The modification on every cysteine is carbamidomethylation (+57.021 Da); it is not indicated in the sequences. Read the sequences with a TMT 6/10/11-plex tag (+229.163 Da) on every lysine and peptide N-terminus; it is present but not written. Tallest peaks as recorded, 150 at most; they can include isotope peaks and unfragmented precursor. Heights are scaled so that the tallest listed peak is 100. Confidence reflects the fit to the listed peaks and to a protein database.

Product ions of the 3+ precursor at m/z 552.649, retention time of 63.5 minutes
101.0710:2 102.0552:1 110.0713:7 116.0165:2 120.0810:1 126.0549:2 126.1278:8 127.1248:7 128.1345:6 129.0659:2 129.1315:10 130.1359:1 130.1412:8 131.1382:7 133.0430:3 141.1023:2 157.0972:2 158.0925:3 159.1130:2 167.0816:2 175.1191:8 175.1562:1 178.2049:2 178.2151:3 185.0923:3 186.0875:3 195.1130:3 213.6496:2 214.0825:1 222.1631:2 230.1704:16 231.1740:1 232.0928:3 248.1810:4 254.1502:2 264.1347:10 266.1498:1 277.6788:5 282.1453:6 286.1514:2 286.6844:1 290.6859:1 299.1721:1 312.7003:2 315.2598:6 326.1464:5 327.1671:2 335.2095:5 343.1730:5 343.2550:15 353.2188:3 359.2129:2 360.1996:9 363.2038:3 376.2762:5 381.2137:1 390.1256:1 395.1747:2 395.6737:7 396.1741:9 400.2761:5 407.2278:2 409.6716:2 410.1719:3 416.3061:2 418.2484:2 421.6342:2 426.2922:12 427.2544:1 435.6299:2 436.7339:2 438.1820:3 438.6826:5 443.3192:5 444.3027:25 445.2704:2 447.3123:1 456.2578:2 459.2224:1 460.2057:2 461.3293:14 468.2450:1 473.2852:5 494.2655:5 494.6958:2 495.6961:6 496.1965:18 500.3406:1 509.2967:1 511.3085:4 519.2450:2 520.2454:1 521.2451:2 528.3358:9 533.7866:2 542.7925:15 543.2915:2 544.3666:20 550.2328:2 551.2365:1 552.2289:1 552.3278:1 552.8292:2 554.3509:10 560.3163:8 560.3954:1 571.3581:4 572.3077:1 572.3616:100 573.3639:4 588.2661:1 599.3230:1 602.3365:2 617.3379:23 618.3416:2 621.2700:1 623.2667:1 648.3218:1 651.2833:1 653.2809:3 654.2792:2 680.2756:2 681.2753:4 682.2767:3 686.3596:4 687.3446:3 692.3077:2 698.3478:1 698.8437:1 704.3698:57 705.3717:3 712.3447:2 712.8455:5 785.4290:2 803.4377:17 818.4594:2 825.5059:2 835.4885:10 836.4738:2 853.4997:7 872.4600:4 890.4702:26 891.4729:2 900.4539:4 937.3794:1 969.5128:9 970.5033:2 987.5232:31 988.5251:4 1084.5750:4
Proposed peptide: LTQPPSVSGSLGQR - near certain, 99%
Formula: C68[13C]4H123N20[15N]O23
Monoisotopic mass: 1654.9205 Da
Order not fixed by the main ion series: G12-Q13
Fragment assignments:
* 101.07 = imm(Q)
* 126.13 = reporter
* 127.12 = reporter
* 128.13 = reporter
* 129.13 = reporter
* 130.14 = reporter
* 130.14 = reporter
* 131.14 = reporter
* 157.10 = PS-CO internal
* 158.09 = y1-NH3
* 167.08 = PS-H2O internal
* 175.12 = y1
* 185.09 = PS internal
* 186.09 = GQ internal
* 195.11 = PP internal
* 214.08 = SGS-H2O internal
* 230.17 = cleaved tag
* 231.17 = cleaved tag iso1
* 232.09 = SGS internal
* 264.13 = PPS-H2O internal
* 282.15 = PPS internal
* 286.15 = y2-NH3
* 299.17 = LGQ internal
* 315.26 = a1
* 327.17 = TQP internal
* 343.17 = y3-NH3
* 343.26 = b1
* 360.20 = y3
* 381.21 = PPSV internal
* 416.31 = a2
* 426.29 = b2-H2O
* 436.73 = y9-H2O++
* 444.30 = b2
* 456.26 = y4-NH3
* 468.25 = PPSVS internal
* 473.29 = y4
* 494.27 = y10++
* 533.79 = y11-H2O++
* 542.79 = y11++
* 543.29 = y11++ iso1
* 544.37 = a3
* 554.35 = b3-H2O
* 560.32 = y5
* 572.36 = b3
* 573.36 = b3 iso1
* 599.32 = y6-H2O
* 617.34 = y6
* 618.34 = y6 iso1
* 686.36 = y7-H2O
* 687.34 = y7-NH3
* 704.37 = y7
* 705.37 = y7 iso1
* 785.43 = y8-H2O
* 803.44 = y8
* 825.51 = a6
* 835.49 = b6-H2O
* 836.47 = b6-NH3
* 853.50 = b6
* 872.46 = y9-H2O
* 890.47 = y9
* 891.47 = y9 iso1
* 969.51 = y10-H2O
* 970.50 = y10-NH3
* 987.52 = y10
* 988.53 = y10 iso1
* 1084.58 = y11

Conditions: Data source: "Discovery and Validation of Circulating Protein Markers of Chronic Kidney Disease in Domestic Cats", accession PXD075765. Material from Felis catus was analysed. The study sought serum protein biomarkers for early detection of chronic kidney disease in domestic cats. Serum from cats with chronic kidney disease and healthy control cats was profiled by shotgun proteomics in two independent cohorts. Protease for the digest: trypsin. The instrument in this experiment was Orbitrap Fusion Lumos.